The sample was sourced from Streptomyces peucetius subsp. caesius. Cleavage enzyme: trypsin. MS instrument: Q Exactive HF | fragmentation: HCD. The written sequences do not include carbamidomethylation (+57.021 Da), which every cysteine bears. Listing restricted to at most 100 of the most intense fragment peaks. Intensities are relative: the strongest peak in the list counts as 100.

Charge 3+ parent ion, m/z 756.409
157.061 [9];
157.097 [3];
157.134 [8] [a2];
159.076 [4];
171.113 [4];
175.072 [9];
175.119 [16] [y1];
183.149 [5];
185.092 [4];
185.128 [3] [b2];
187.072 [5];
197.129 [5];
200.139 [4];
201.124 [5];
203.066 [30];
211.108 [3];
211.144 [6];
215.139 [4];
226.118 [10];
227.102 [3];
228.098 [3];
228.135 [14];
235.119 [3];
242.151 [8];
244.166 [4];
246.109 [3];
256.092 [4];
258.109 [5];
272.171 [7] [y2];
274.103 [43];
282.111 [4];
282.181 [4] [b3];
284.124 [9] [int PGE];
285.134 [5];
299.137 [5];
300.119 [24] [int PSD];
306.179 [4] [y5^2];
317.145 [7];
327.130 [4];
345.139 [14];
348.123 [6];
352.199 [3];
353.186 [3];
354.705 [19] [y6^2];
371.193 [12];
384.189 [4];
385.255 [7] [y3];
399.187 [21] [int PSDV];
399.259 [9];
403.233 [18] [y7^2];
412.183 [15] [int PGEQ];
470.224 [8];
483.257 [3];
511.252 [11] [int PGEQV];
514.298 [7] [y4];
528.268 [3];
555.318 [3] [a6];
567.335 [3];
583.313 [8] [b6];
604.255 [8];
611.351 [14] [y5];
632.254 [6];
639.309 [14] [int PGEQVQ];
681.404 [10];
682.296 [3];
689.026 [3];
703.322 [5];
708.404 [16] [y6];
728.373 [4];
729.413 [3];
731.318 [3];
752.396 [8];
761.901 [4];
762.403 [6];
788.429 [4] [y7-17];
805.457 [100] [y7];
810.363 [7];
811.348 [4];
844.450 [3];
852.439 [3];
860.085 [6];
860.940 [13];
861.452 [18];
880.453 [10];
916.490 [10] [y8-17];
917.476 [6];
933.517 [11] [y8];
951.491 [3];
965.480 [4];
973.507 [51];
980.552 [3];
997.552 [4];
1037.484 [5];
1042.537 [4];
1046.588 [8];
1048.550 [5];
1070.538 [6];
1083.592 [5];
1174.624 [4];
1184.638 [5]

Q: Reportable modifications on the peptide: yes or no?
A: None.

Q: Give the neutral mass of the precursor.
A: Computed: 2266.205 Da. Method: (m/z − 1.00728) × 3.

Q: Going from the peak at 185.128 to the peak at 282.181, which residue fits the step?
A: The gap comes to 97.053. The residue that fits is proline (P), residue mass 97.053.

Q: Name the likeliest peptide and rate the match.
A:
1) ALPSDVPGEQVQLQPPPELPR (prob. 0.99)

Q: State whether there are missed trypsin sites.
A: No missed cleavages.

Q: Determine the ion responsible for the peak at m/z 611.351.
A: The peak at m/z 611.351 is y5: the last 5 residues (PELPR), charge 1+.

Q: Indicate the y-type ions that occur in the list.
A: y1, y2, y3, y4, y5, y6, y7 and y8.